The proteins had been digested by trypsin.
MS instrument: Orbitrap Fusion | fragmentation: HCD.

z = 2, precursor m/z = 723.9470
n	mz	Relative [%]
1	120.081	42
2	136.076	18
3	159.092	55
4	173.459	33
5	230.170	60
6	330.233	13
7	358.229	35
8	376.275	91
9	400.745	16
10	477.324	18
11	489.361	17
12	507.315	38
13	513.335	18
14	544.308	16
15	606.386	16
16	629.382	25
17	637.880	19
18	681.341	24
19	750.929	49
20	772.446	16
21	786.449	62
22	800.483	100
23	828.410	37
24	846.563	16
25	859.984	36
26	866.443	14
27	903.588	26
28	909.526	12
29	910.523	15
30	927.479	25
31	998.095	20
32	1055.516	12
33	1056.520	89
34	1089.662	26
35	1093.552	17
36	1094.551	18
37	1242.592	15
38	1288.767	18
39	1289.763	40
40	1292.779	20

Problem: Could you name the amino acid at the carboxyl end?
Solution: Lysine, symbol K.

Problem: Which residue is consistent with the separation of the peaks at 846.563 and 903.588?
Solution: The separation is 57.025, consistent with glycine (G) at residue mass 57.021.

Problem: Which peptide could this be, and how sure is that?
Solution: {"(tmt)-QWGPIFLK(tmt)": 0.99}

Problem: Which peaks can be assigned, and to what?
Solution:
* 120.081 = imm(F)
* 159.092 = imm(W)
* 230.170 = cleaved tag
* 330.233 = a1
* 358.229 = b1
* 376.275 = y1
* 489.361 = y2
* 544.308 = b2
* 846.563 = y5
* 903.588 = y6
* 1089.662 = y7

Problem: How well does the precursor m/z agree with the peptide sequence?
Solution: With a calculated m/z of 723.9473, the error comes to -0.4 ppm.

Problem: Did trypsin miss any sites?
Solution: None present.

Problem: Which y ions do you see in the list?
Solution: y1, y2, y5, y6 and y7.